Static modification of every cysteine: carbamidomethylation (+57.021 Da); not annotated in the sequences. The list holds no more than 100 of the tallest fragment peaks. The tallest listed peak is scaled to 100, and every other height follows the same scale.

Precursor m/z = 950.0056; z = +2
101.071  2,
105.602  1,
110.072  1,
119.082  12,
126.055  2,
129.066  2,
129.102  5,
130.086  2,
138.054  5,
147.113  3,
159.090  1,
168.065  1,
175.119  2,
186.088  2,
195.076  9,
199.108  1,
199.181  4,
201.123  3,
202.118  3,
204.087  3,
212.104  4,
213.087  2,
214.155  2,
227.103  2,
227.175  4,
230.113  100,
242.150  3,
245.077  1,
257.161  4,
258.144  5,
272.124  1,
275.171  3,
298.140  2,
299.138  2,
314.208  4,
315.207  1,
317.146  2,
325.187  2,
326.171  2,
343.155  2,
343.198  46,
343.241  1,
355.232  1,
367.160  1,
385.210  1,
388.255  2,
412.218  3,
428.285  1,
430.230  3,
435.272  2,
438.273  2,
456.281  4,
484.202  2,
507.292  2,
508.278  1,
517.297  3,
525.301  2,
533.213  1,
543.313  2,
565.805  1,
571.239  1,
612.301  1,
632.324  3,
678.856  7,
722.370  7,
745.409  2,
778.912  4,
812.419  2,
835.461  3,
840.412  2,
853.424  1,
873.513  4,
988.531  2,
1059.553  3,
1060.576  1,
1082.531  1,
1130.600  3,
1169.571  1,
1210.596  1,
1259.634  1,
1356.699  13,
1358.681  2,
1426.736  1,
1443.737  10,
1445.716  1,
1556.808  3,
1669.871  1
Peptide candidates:
  TQIISPEAADKIDELQK (0.99)
Mass error: -1.6 ppm; Intensity explained: 77%; Protein's organism: Salmo salar; Observed mass: 1897.997 Da
Peak annotations: [(101.071, "imm(Q)"), (129.102, "y1-H2O"), (130.086, "y1-NH3"), (147.113, "y1"), (199.108, "internal-PE-CO"), (199.181, "internal-II-CO"), (201.123, "internal-IS"), (202.118, "a2"), (212.104, "b2-H2O"), (213.087, "b2-NH3"), (214.155, "internal-QI-CO"), (227.103, "internal-PE"), (227.175, "internal-II"), (230.113, "b2"), (242.150, "internal-QI"), (245.077, "internal-DE"), (257.161, "y2-H2O"), (258.144, "y2-NH3"), (272.124, "internal-EAA"), (275.171, "y2"), (298.140, "internal-PEA"), (314.208, "internal-IIS"), (325.187, "b3-H2O"), (326.171, "b3-NH3"), (343.198, "b3"), (355.232, "internal-QII"), (388.255, "y3"), (428.285, "a4"), (438.273, "b4-H2O"), (456.281, "b4"), (484.202, "internal-PEAAD"), (517.297, "y4"), (525.301, "b5-H2O"), (543.313, "b5"), (565.805, "y10++"), (612.301, "internal-PEAADK"), (632.324, "y5"), (678.856, "y12++"), (722.370, "y13++"), (745.409, "y6"), (778.912, "y14++"), (835.461, "y15++"), (988.531, "y8"), (1130.600, "y10"), (1356.699, "y12"), (1443.737, "y13"), (1556.808, "y14")]

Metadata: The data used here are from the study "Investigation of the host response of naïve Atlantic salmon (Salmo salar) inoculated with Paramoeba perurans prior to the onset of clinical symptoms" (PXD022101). The origin of the sample is Salmo salar. Recorded for this sample: material: blood serum. The proteins underwent trypsin digestion. Instrument: Q Exactive; fragmentation: HCD.